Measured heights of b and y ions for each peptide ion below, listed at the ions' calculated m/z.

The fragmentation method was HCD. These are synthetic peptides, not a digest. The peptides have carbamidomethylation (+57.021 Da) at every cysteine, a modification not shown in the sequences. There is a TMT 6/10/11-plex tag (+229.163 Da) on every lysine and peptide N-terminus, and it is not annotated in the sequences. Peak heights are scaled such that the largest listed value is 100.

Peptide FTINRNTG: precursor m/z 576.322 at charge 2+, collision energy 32
#1 177.087;13 = y2
#2 291.130;5 = y3
#3 377.239;49 = b1
#4 431.261;90 = b5^2+
#5 447.231;10 = y4
#6 478.286;53 = b2
#7 488.282;32 = b6^2+
#8 538.806;35 = b7^2+
#9 561.274;15 = y5
#10 591.370;72 = b3
#11 674.358;22 = y6
#12 705.413;63 = b4
#13 775.406;100 = y7
#14 861.514;5 = b5

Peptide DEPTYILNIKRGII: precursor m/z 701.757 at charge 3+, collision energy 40
#1 345.197;87 = b1
#2 408.287;5 = y5^2+
#3 458.309;13 = y4
#4 464.829;7 = y6^2+
#5 474.240;100 = b2
#6 521.850;10 = y7^2+
#7 571.292;7 = b3
#8 578.392;7 = y8^2+
#9 634.934;8 = y9^2+
#10 672.340;73 = b4
#11 716.466;10 = y10^2+
#12 766.990;5 = y11^2+
#13 815.516;75 = y12^2+
#14 823.482;18 = b10^2+
#15 835.404;92 = b5
#16 880.038;28 = y13^2+
#17 948.488;35 = b6
#18 1042.693;23 = y7
#19 1061.572;7 = b7
#20 1155.777;22 = y8
#21 1175.615;8 = b8
#22 1268.862;10 = y9

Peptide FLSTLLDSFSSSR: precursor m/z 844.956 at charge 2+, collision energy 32
#1 175.119;14 = y1
#2 262.151;3 = y2
#3 349.183;3 = y3
#4 377.239;46 = b1
#5 436.215;4 = y4
#6 490.323;31 = b2
#7 577.355;17 = b3
#8 583.283;2 = y5
#9 670.315;100 = y6
#10 678.402;16 = b4
#11 785.342;11 = y7
#12 791.486;24 = b5
#13 898.427;14 = y8
#14 904.570;15 = b6
#15 1011.511;10 = y9
#16 1019.597;66 = b7
#17 1106.630;9 = b8
#18 1112.558;13 = y10
#19 1199.590;35 = y11
#20 1253.698;3 = b9
#21 1312.674;33 = y12
#22 1340.730;5 = b10
#23 1427.762;2 = b11
#24 1514.794;5 = b12

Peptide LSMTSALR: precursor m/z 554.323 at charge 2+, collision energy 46
#1 175.119;100 = y1
#2 274.164;3 = y5^2+
#3 288.203;9 = y2
#4 343.254;30 = b1
#5 359.240;6 = y3
#6 430.286;47 = b2
#7 446.272;8 = y4
#8 547.320;5 = y5
#9 561.327;28 = b3
#10 662.374;28 = b4
#11 678.360;5 = y6
#12 749.406;36 = b5
#13 765.392;16 = y7
#14 820.444;8 = b6

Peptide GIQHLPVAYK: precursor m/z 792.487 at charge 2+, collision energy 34
#1 287.192;8 = b1
#2 376.276;19 = y1
#3 400.276;17 = b2
#4 528.334;32 = b3
#5 539.339;14 = y2
#6 610.376;17 = y3
#7 665.393;55 = b4
#8 709.445;4 = y4
#9 778.477;50 = b5
#10 806.497;100 = y5
#11 919.581;16 = y6
#12 974.598;5 = b7
#13 1045.636;4 = b8
#14 1056.640;9 = y7
#15 1184.699;5 = y8
#16 1208.699;3 = b9